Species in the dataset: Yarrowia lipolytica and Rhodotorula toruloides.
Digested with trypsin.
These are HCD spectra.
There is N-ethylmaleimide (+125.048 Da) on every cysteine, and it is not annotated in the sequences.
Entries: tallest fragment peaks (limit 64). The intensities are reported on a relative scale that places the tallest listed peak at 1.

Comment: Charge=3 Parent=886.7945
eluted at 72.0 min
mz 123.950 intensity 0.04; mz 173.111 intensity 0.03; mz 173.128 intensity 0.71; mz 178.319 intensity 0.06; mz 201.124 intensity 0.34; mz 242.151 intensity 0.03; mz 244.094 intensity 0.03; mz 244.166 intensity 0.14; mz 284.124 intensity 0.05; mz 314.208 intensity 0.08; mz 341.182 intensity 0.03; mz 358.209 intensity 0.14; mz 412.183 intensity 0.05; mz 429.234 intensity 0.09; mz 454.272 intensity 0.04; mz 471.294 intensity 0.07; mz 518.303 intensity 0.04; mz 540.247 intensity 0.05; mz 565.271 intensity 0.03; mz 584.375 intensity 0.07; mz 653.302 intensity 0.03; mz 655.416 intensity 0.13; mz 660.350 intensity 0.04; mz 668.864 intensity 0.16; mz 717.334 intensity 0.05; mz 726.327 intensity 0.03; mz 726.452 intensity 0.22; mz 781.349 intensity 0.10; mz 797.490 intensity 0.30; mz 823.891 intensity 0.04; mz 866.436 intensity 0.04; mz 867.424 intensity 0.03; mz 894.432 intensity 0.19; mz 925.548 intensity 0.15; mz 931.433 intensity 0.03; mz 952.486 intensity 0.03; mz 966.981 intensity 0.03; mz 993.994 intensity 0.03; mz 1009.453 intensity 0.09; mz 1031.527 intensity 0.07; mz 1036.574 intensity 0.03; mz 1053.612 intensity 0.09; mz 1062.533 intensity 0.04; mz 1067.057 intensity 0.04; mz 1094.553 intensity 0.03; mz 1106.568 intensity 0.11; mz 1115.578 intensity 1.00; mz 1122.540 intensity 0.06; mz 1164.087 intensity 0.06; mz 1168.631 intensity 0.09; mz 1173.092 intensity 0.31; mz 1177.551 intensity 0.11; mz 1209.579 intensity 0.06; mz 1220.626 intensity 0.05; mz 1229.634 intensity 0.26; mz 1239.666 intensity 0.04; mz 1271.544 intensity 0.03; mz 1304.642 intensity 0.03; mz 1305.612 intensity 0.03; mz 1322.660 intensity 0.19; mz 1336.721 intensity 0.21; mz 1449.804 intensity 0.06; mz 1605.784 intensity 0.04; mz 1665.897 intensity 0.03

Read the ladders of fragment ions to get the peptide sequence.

The precursor's neutral mass is 2657.362 Da, given m/z 886.7945 and charge 3+.

y series | from C-terminus | start H2O + H+ (19.018):
y2 244.166: +225.148 = a gap, perhaps K + P
y3 358.209: +114.043 = N
y4 471.294: +113.085 = L/I
y5 584.375: +113.081 = L/I
y6 655.416: +71.041 = A
y7 726.452: +71.036 = A
y8 797.490: +71.038 = A
y9 925.548: +128.058 = Q
y10 1053.612: +128.064 = Q
y11 1168.631: +115.019 = D
y12 1239.666: +71.035 = A
y13 1336.721: +97.055 = P
y14 1449.804: +113.083 = L/I
y16 1665.897: +216.093 = a gap, perhaps D + T, or E + S
Gap from the last y ion to MH+: 992.47 = an unread stretch

b ladder, starting at 1.007 for a proton, read from the N-terminus:
b2 201.124: +200.117 = a gap, perhaps L/I + S, or T + V
b3 314.208: +113.084 = L/I
b4 429.234: +115.026 = D
b(n) 1094.553: +665.319 = an unread stretch
b(n) 1209.579: +115.026 = D
b(n) 1322.660: +113.081 = L/I
b(n) 1605.784: +283.124 = a gap, perhaps P + W

Between the cleavages of b 429.234 and y 1665.897, by the precursor mass: 564.25 = an unread stretch
Between the cleavages of b 1094.553 and y 1665.897, by the precursor mass: 101.07 = T

Result: (200.117 Da)LD(564.25 Da)TDLPADQQAAALLN(225.148 Da), incomplete where a mass is shown. L is written for L/I.

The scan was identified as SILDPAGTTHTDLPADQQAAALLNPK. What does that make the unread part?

SI weighs 200.116, for the gap of 200.117.
PAGTTH weighs 564.266, for the gap of 564.25.
PK weighs 225.148, for the gap of 225.148.
Its calculated mass is 2657.366 Da, and the precursor gives 2657.362.

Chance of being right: 99%
Peak assignments:
173.128	a2
201.124	b2
244.094	DQ internal
244.166	y2
284.124	DPA internal
314.208	b3
341.182	y3-17
358.209	y3
412.183	PADQ internal
429.234	b4
454.272	y4-17
471.294	y4
565.271	PAGTTH internal
584.375	y5
655.416	y6
660.350	y13-17(2+)
668.864	y13(2+)
726.452	y7
797.490	y8
867.424	b17(2+)
925.548	y9
952.486	y18(2+)
966.981	b19(2+)
1031.527	y20(2+)
1036.574	y10-17
1053.612	y10
1067.057	y21(2+)
1094.553	b11
1106.568	y22-18(2+)
1115.578	y22(2+)
1164.087	y23-18(2+)
1168.631	y11
1173.092	y23(2+)
1209.579	b12
1220.626	y24-18(2+)
1229.634	y24(2+)
1239.666	y12
1304.642	b13-18
1322.660	b13
1336.721	y13
1449.804	y14
1605.784	b16
1665.897	y16